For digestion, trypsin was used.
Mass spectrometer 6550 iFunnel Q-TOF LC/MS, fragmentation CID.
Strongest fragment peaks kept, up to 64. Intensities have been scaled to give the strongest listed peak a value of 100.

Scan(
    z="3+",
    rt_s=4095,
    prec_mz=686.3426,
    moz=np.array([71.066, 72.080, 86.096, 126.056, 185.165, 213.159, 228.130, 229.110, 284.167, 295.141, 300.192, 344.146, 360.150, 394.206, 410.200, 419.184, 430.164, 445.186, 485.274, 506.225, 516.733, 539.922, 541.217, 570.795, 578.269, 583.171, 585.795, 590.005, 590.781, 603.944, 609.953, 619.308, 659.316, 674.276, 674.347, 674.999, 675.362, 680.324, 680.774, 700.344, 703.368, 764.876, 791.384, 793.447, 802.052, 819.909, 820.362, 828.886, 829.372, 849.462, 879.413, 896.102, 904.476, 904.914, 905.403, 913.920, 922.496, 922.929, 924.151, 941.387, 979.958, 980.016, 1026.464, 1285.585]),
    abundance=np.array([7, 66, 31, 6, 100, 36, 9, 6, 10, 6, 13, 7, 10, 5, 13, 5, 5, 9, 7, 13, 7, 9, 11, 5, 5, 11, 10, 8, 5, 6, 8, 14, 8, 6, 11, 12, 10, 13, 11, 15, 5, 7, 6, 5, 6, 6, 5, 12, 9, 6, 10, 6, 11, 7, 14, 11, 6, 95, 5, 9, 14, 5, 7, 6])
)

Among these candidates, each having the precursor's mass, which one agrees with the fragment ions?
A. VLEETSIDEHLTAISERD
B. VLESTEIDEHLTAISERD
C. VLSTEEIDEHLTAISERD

C - VLSTEEIDEHLTAISERD. A count of matched b and y ions gives 11 for A, 11 for B and 14 for C.

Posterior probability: 99%
Peak labels:
mz,ion
72.080,imm V
86.096,imm L/I
185.165,a2
213.159,b2
300.192,b3
419.184,y3
506.225,y4
585.795,y10 2+
619.308,y5
659.316,b6
680.324,precursor-H2O 3+
791.384,y7
819.909,b15 2+
820.362,y14-NH3 2+
828.886,y14 2+
879.413,y15 2+
904.476,y8
913.920,y16-H2O 2+
922.929,y16 2+
1285.585,y11